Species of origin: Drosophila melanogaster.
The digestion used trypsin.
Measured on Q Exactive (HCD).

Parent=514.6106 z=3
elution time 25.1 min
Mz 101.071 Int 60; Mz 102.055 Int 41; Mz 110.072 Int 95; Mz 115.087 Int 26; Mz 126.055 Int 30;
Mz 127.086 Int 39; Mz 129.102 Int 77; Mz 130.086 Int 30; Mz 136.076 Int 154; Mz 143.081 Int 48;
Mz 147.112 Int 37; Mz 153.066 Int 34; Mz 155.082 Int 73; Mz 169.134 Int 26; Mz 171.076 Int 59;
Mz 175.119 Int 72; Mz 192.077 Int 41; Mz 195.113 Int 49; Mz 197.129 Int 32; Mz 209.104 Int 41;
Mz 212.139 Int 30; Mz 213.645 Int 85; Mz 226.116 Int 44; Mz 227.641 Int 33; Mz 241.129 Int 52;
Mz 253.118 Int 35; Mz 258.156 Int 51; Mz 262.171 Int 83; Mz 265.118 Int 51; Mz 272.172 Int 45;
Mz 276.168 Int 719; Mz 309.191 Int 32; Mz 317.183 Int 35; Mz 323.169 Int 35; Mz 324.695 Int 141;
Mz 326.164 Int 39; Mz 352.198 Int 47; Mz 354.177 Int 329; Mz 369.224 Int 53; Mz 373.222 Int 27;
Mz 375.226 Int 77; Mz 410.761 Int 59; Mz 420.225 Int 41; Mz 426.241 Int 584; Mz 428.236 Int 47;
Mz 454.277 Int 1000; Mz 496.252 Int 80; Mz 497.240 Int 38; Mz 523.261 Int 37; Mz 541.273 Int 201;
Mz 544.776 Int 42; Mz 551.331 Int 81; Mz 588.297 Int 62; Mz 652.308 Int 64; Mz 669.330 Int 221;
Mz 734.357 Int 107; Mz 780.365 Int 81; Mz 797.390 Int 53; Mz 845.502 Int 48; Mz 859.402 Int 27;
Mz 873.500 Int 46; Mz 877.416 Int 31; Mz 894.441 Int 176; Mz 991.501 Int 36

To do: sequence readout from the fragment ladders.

The 3+ precursor at m/z 514.6106 corresponds to a neutral mass of 1540.810 Da.

y-ion series, C-terminus onward, starting at 19.018 (water plus a proton):
y1 175.119: +156.101 = R
y2 272.172: +97.053 = P
y3 369.224: +97.052 = P
y4 426.241: +57.017 = G
y5 541.273: +115.032 = perhaps D
y6 669.330: +128.057 = Q
y7 797.390: +128.060 = Q
y8 894.441: +97.051 = P
y9 991.501: +97.060 = P
Step from the last y ion to MH+: 550.32 = residues not identified by this step

b series | from N-terminus | start H+ (1.007):
b2 258.156: +257.149 = a gap that may be E + K, or R + T (this step gives no order)
b4 454.277: +196.121 = a gap that may be P + V (this step gives no order)
b5 551.331: +97.054 = P
b ion 873.500: +322.169 = residues not identified by this step

From these steps alone: <257.149><196.121>PPPQQ<115.032>GPPR.

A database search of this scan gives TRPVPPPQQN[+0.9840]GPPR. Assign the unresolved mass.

257.149: TR, 257.149 by calculation
196.121: PV, 196.121 by calculation
115.032: N[+0.9840], 115.027 by calculation
Peptide mass: 1540.811 Da (calculated).

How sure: secure
Interpreted peaks:
* 101.071 = Q immonium
* 127.086 = internal GP-CO
* 155.082 = internal GP
* 169.134 = internal PV-CO
* 175.119 = y1+
* 195.113 = internal PP
* 197.129 = internal PV
* 227.641 = b4++
* 241.129 = b2-NH3+
* 258.156 = b2+
* 272.172 = y2+
* 276.168 = b5++
* 323.169 = internal PPQ
* 324.695 = b6++
* 352.198 = y3-NH3+
* 354.177 = internal PQQ
* 369.224 = y3+
* 373.222 = b7++
* 420.225 = internal PPPQ
* 426.241 = y4+
* 454.277 = b4+
* 496.252 = y9++
* 541.273 = y5+
* 544.776 = y10++
* 551.331 = b5+
* 652.308 = y6-NH3+
* 669.330 = y6+
* 780.365 = y7-NH3+
* 797.390 = y7+
* 845.502 = a8+
* 873.500 = b8+
* 877.416 = y8-NH3+
* 894.441 = y8+
* 991.501 = y9+